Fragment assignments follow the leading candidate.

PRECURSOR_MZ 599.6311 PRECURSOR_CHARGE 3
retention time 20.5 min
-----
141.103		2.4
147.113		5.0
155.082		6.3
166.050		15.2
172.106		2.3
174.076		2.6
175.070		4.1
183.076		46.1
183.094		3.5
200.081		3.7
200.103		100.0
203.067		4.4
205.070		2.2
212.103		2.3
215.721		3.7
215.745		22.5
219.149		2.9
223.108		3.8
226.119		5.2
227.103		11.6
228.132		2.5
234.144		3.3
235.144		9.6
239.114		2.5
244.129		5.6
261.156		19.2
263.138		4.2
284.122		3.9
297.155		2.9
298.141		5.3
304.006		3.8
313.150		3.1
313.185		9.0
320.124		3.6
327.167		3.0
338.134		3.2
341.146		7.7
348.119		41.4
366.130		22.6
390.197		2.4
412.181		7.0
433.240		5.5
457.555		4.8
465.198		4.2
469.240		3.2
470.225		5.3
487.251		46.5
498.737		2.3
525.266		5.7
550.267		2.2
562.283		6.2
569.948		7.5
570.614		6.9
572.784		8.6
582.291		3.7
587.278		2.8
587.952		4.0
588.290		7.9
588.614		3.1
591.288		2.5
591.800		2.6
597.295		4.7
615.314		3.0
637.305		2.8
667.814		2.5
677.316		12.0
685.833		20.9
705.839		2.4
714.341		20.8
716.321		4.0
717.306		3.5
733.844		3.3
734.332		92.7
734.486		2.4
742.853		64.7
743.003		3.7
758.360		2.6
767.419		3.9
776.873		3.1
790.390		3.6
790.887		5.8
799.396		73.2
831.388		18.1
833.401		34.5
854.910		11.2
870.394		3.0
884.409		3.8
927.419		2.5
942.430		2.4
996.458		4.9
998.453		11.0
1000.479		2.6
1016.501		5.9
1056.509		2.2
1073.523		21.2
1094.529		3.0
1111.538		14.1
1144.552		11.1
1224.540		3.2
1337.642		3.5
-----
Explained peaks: 147.113 (y1), 261.156 (y2), 390.197 (y3), 487.251 (y4), 244.129 (y4²⁺), 615.314 (y5), 831.388 (y7), 1016.501 (y8), 1073.523 (y9), 1144.552 (y10), 572.784 (y10²⁺), 637.305 (y11²⁺), 685.833 (y12²⁺), 714.341 (y13²⁺), 742.853 (y14²⁺), 799.396 (y15²⁺), 200.103 (b2), 313.185 (b3), 469.240 (y4-H2O), 470.225 (y4-NH3), 597.295 (y5-H2O), 677.316 (y12-NH3²⁺), 733.844 (y14-H2O²⁺), 734.332 (y14-NH3²⁺), 790.390 (y15-H2O²⁺), 790.887 (y15-NH3²⁺), 854.910 (y16-NH3²⁺), 183.076 (b2-NH3), 172.106 (a2), 155.082 (internal-GP), 212.103 (internal-GGP), 226.119 (internal-QP), 227.103 (internal-PE), 228.132 (internal-LGG), 284.122 (internal-GPE), 298.141 (internal-PEA), 341.146 (internal-PEN)
Sequences that fit: {"AQLGGPEAGK(cam)SEQPENK": "90%"}
Mods: carbamidomethylation on K10 | Calculated mass: 1795.8701 Da | Error: +0.8 ppm | Species: Bos taurus | Neutral mass: 1795.871 Da | Order taken from the database: A1-Q2, S11-E12

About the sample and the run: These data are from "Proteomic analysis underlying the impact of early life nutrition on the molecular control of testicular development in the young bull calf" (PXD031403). In terms of species, the sample is from Bos taurus. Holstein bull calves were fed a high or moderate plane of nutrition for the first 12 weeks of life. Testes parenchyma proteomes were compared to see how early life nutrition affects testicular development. Experimental condition: material: testes parenchyma. The digestion used trypsin. Instrument used: Q Exactive. Fragmentation used: HCD.